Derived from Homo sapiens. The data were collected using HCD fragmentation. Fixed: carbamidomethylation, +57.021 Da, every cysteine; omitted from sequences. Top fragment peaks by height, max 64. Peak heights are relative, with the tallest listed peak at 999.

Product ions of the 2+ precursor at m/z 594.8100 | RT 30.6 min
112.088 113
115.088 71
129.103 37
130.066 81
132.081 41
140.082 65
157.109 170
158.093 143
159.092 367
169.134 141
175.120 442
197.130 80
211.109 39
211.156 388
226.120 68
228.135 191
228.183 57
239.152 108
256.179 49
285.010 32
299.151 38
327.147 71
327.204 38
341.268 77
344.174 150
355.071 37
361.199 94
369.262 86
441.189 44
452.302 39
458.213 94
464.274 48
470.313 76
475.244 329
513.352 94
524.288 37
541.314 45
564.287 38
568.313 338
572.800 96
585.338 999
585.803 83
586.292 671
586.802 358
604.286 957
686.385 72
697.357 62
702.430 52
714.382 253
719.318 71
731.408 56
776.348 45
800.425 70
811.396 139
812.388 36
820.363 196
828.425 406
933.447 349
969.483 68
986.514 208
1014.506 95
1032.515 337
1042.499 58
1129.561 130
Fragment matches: 175.120 y1, 361.199 y2, 475.244 y3, 604.286 y4, 719.318 y5, 820.363 y6, 933.447 y7, 1032.515 y8, 256.179 b2, 369.262 b3, 470.313 b4, 585.338 b5, 714.382 b6, 828.425 b7, 1014.506 b8, 157.109 y1-H2O, 158.093 y1-NH3, 344.174 y2-NH3, 458.213 y3-NH3, 239.152 b2-NH3, 452.302 b4-H2O, 568.313 b5-NH3, 697.357 b6-NH3, 811.396 b7-NH3, 228.183 a2, 341.268 a3, 686.385 a6, 800.425 a7, 986.514 a8, 585.803 prec-H2O²⁺, 112.088 imm R-NH3, 159.092 imm W
Peptide matches:
* RVITDENWR (prob. 99%)
Mods: none | Calculated mass: 1187.6047 Da | Mass error: +0.6 ppm | Protein: Thioredoxin-related transmembrane protein 1 (TMX1, Q9H3N1) | Neutral mass: 1187.605 Da | Stretches of unproven order: none